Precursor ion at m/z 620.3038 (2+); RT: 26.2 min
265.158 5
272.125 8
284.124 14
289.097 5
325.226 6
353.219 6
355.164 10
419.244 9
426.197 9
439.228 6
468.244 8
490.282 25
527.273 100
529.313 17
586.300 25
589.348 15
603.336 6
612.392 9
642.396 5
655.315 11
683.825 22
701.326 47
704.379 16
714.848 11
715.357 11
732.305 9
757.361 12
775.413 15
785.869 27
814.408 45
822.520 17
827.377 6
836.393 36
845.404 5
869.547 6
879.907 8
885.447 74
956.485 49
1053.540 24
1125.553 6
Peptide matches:
1. DAPAALDFYTR - 0.99
Chemical formula: C56H82N14O18 | Calculated monoisotopic mass: 1238.5932 Da | Explained intensity: 56% | Backbone bonds with an ion: 7 of 10 | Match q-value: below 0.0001 | From protein: Glyoxalase family protein (MXAN_5527, Q1D103) | Protein positions: 27-37
Interpreted peaks:
265.158 5 ?
272.125 8 ?
284.124 14 b3
289.097 5 ?
325.226 6 ?
353.219 6 int. PAAL
355.164 10 b4
419.244 9 ?
426.197 9 b5
439.228 6 y3
468.244 8 int. PAALD
490.282 25 ?
527.273 100 y9 2+
529.313 17 ?
586.300 25 y4
589.348 15 ?
603.336 6 ?
612.392 9 ?
642.396 5 ?
655.315 11 ?
683.825 22 ?
701.326 47 y5
704.379 16 ?
714.848 11 ?
715.357 11 ?
732.305 9 ?
757.361 12 ?
775.413 15 ?
785.869 27 ?
814.408 45 y6
822.520 17 ?
827.377 6 ?
836.393 36 ?
845.404 5 ?
869.547 6 ?
879.907 8 ?
885.447 74 y7
956.485 49 y8
1053.540 24 y9
1125.553 6 ?

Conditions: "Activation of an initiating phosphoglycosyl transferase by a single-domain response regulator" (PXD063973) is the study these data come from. Sample origin: Myxococcus xanthus DK 1622. Sample details: strain: DK1622 background; material: cells. The peptides result from digestion with trypsin. Fragment spectra were generated by HCD and measured on Orbitrap Exploris 480.